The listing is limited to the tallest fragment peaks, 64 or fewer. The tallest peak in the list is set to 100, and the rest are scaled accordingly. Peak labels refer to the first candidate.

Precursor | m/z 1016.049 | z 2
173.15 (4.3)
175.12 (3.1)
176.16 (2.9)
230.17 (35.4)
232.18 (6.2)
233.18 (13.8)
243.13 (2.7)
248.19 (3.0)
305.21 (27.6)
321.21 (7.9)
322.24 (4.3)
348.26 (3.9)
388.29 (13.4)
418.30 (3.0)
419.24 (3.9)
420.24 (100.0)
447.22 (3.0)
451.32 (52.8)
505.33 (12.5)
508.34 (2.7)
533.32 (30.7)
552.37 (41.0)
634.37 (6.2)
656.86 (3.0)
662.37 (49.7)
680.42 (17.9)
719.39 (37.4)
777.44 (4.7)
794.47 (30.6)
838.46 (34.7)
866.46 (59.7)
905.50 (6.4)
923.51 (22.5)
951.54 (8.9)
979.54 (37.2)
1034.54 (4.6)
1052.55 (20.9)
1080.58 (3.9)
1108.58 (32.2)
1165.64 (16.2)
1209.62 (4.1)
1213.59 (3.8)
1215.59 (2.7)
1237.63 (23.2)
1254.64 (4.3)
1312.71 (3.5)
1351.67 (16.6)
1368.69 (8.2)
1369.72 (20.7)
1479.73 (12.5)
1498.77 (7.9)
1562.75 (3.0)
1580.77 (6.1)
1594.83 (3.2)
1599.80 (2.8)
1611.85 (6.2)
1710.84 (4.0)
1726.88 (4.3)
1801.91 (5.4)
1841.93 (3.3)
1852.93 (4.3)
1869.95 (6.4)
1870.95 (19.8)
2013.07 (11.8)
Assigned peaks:
| m/z | ion |
|---|---|
| 420.24 | b1 |
| 866.46 | b5 |
| 451.32 | y1 |
| 662.37 | b3 |
| 552.37 | y2 |
| 719.39 | b4 |
| 979.54 | b6 |
| 838.46 | a5 |
| 1108.58 | b7 |
| 533.32 | b2 |
| 794.47 | y4 |
| 305.21 | intact tag |
| 1237.63 | b8 |
| 923.51 | y5 |
| 1052.55 | y6 |
| 1369.72 | y9 |
| 680.42 | y3 |
| 1351.67 | b9 |
| 1165.64 | y7 |
| 1479.73 | b10 |
| 505.33 | a2 |
| 951.54 | a6 |
| 1498.77 | y10 |
| 905.50 | y5-18 |
| 1611.85 | y11 |
| 634.37 | a3 |
| 1580.77 | b11 |
| 777.44 | y4-17 |
| 1034.54 | y6-18 |
| 1080.58 | a7 |
| 1312.71 | y8 |
| 1594.83 | y11-17 |
| 1562.75 | b11-18 |
| 656.86 | y8^2 |
| 447.22 | int. IEGF |
| 243.13 | int. IE |
Candidate peptides:
* (+304.21)-DIEGFLEENQTK(+304.21) (very strong)
Mods: a TMTpro tag on the N-terminus and a TMTpro tag on K12
Matched intensity: 80%
Bond coverage: 11 of 11
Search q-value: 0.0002
Source protein: Microtubule-actin cross-linking factor 1, isoforms 1/2/3/4 (Macf1, Q9QXZ0)
Residues: 3640-3651
Organism: Mus musculus
Precursor neutral mass: 2030.083 Da
Stretches of unproven order: none

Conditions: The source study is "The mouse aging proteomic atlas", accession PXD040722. The sample was taken from Mus musculus. Proteomic atlas of aging across eight mouse tissues (aorta, brain, heart, kidney, liver, lung, gastrocnemius muscle, abdominal skin) from male mice aged 6, 15, 24 and 30 months, with 4 biological replicates per age. Whole-tissue lysates and, for five tissues, a low-soluble protein-enriched fraction were analysed with TMT16plex labelling, so each multiplexed run combines all ages. Digestion of the proteins employed trypsin. Data acquired on Orbitrap Fusion Lumos.